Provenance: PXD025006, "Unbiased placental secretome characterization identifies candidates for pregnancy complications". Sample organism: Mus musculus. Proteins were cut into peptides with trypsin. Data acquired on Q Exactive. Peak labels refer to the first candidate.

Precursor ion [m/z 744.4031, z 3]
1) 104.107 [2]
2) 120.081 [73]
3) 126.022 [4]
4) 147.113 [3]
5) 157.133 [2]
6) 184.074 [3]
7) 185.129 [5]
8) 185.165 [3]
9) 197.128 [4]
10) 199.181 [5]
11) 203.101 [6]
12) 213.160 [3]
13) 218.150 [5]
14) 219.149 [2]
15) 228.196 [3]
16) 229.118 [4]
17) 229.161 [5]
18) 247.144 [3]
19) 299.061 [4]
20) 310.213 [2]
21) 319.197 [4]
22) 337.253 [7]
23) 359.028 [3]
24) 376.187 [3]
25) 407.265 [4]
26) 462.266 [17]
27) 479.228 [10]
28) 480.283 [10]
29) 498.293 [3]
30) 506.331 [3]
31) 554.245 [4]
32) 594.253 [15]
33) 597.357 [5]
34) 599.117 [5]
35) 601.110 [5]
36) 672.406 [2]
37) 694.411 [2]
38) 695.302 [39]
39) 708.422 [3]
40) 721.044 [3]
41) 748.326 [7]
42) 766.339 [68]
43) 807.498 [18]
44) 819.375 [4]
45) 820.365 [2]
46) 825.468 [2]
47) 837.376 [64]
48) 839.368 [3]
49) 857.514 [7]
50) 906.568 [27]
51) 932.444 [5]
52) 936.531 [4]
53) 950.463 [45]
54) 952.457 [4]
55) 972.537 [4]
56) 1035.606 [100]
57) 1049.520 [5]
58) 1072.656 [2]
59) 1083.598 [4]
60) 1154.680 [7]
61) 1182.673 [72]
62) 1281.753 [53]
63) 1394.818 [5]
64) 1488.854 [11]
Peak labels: 147.11 [y1]; 218.15 [y2]; 319.20 [y3]; 479.23 [y4]; 594.25 [y5]; 695.30 [y6]; 766.34 [y7]; 837.38 [y8]; 950.46 [y9]; 1049.52 [y10]; 197.13 [b2]; 310.21 [b3]; 407.27 [b4]; 506.33 [b5]; 694.41 [b7]; 807.50 [b8]; 906.57 [b9]; 1035.61 [b10]; 1182.67 [b11]; 1281.75 [b12]; 1394.82 [b13]; 748.33 [y7-18]; 819.38 [y8-18]; 932.44 [y9-18]; 1154.68 [a11]; 157.13 [int(IA-28)]; 185.13 [int(IA)]; 185.17 [int(LV-28)]; 213.16 [int(LV)]; 219.15 [int(FV-28)]; 229.12 [int(VE)]; 247.14 [int(FV)]; 376.19 [int(VEF)]; 498.29 [int(PVSTL)]; 597.36 [int(PVSTLV)]; 120.08 [imm F]
Leading candidate: VPLPVSTLVEFVIAATDC[Carbamidomethyl]TAK, probability 0.99
Mods: carbamidomethylation on C18
Molecular formula: C101H167N23O31S
Calculated mass: 2230.1919 Da
Precursor mass error: -2.0 ppm
Intensity explained: 83%
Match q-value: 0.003
Protein match: Alpha-2-HS-glycoprotein (Ahsg, P29699)
Precursor neutral mass: 2230.187 Da
Termini: one end was not made by the enzyme